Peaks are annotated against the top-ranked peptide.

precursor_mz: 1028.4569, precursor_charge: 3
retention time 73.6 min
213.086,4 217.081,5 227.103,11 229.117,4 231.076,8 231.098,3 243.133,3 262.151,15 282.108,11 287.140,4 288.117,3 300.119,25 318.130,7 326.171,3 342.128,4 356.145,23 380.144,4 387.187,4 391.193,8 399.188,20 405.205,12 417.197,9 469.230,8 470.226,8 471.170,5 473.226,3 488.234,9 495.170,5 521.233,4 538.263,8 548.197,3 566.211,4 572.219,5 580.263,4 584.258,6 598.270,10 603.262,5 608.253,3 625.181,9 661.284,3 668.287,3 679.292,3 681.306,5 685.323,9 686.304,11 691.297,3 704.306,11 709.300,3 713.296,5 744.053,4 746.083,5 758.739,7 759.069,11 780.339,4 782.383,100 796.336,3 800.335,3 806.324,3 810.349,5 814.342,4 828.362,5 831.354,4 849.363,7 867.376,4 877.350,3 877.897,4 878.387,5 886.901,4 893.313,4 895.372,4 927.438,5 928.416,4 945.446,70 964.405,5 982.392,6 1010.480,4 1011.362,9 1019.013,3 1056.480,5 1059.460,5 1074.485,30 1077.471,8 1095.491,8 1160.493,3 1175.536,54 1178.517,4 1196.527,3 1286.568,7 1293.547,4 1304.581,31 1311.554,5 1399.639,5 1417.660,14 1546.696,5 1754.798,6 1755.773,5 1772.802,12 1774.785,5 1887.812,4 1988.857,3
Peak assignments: y2 (262.151); y3 (391.193); y4 (538.263); y5 (685.323); y6 (782.383); y7 (945.446); y7++ (473.226); y8 (1074.485); y9 (1175.536); y10 (1304.581); y11 (1417.660); y12 (1546.696); y14 (1772.802); y14++ (886.901); y15 (1887.812); y16 (1988.857); b2 (217.081); b3 (318.130); b4 (417.197); b5 (488.234); b6 (603.262); b7 (704.306); b8 (867.376); b9 (982.392); b10 (1095.491); b11 (1196.527); b12 (1311.554); y4-NH3 (521.233); y7-H2O (927.438); y7-NH3 (928.416); y8-H2O (1056.480); y10-H2O (1286.568); y11-H2O (1399.639); y14-H2O (1754.798); y14-NH3 (1755.773); y14-H2O++ (877.897); y14-NH3++ (878.387); b3-H2O (300.119); b4-H2O (399.188); b5-H2O (470.226); b7-H2O (686.304); b8-H2O (849.363); b10-H2O (1077.471); b11-H2O (1178.517); b12-H2O (1293.547); internal-DP (213.086); internal-PE (227.103); internal-N[+0.9840]I (229.117); internal-ET (231.098); internal-EL (243.133); internal-ADT (288.117); internal-DPE (342.128); internal-PEE (356.145); internal-DTY (380.144); internal-TVAD (387.187); internal-PEEL (469.230); internal-DPEE (471.170); internal-DTYN[+0.9840] (495.170); internal-PEELE (598.270)
Assignment: N[+0.9840]TTVADTYN[+0.9840]ITDPEELETEYPFFESR (confidence 0.99)
Chemical formula: C136H195N29O53; Calculated mass: 3082.3455 Da; Matched intensity: 77%; Bonds covered: 22 of 25; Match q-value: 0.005

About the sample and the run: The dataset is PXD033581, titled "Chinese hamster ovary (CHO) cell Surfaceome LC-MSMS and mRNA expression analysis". The sample was taken from Cricetulus griseus. The peptides come from proteins digested with trypsin. Instrument for these spectra: Q Exactive HF-X.